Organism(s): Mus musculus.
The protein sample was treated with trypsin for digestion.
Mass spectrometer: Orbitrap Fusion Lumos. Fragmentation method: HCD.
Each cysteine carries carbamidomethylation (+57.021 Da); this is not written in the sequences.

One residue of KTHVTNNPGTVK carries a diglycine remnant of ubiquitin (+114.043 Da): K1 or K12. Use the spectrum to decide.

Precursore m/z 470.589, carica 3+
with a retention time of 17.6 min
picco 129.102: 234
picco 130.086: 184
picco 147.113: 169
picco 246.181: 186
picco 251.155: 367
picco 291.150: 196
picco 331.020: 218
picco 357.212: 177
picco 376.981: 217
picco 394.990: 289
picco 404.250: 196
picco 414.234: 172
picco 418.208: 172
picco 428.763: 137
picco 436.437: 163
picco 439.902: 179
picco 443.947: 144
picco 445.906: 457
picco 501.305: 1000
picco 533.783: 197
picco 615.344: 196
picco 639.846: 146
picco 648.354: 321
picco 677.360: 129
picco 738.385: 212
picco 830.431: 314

The fragment evidence, y5++ at 251.155, y5 at 501.305 and y8 at 830.431, agrees with K1 but not with K12. The modification sits at K1, so the peptide is K[+114.0429]THVTNNPGTVK.

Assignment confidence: very high
Marked peaks: y1 (147.113); y2 (246.181); y4 (404.250); y5 (501.305); y5++ (251.155); y6 (615.344); y8 (830.431); y10++ (533.783); y1-H2O (129.102); y1-NH3 (130.086)